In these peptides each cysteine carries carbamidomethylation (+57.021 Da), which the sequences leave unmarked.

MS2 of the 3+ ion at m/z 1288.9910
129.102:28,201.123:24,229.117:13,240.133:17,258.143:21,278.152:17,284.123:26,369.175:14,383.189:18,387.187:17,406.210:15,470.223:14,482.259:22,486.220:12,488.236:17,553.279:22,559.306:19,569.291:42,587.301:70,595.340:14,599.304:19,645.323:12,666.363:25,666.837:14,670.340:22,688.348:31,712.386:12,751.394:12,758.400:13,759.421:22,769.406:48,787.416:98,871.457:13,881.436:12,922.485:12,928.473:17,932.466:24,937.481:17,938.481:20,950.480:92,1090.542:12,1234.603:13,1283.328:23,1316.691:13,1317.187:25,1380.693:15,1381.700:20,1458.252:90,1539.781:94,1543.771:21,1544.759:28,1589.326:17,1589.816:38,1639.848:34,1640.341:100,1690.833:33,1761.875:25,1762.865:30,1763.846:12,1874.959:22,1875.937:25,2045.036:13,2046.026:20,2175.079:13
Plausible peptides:
1. KEETVTVYPADVVLFEGILAFYSQEVRDLFQMK, probability 0.85
2. EKETVTVYPADVVLFEGILAFYSQEVRDLFQMK, probability 0.15
Mods: none
Formula: C179H274N40O53S
Monoisotopic mass: 3863.9696 Da
Precursor mass error: -4.8 ppm
Intensity explained: 88%
Cleavages seen: 20 of 32
From protein: Uridine-cytidine kinase 2 (UCK2, Q9BZX2)
Residues: 120-152
Protein's organism: Homo sapiens
Residues whose order the peaks leave open: K1-E2, P9-D11, V13-E16, G17-I18, S23-V26, R27-D28, M32-K33
Marked peaks under the best match: 129.102 (y1-H2O) | 201.123 (int TV) | 229.117 (int EV) | 240.133 (b2-H2O) | 258.143 (b2) | 278.152 (y2) | 284.123 (int PAD) | 369.175 (b3-H2O) | 383.189 (int PADV) | 387.187 (b3) | 406.210 (y3) | 470.223 (b4-H2O) | 482.259 (int PADVV) | 488.236 (b4) | 553.279 (y4) | 559.306 (a5) | 569.291 (b5-H2O) | 587.301 (b5) | 595.340 (int PADVVL) | 666.363 (y5) | 666.837 (b12 2+) | 670.340 (b6-H2O) | 688.348 (b6) | 759.421 (a7) | 769.406 (b7-H2O) | 787.416 (b7) | 881.436 (y14 2+) | 922.485 (a8) | 932.466 (b8-H2O) | 937.481 (y7) | 938.481 (y7 isotope) | 950.480 (b8) | 1283.328 (p-NH3 3+) | 1316.691 (y22 2+) | 1317.187 (y22 2+ isotope) | 1380.693 (y11) | 1381.700 (y11 isotope) | 1458.252 (y25 2+) | 1539.781 (y26 2+) | 1543.771 (y12) | 1589.326 (y27 2+) | 1589.816 (y27 2+ isotope) | 1639.848 (y28 2+) | 1640.341 (y28 2+ isotope) | 1690.833 (y13) | 1761.875 (y14) | 1762.865 (y14 isotope) | 1874.959 (y15) | 2045.036 (y17) | 2046.026 (y17 isotope)

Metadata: Taxonomy: Homo sapiens. The digest was prepared with trypsin. For these spectra the fragmentation method was HCD.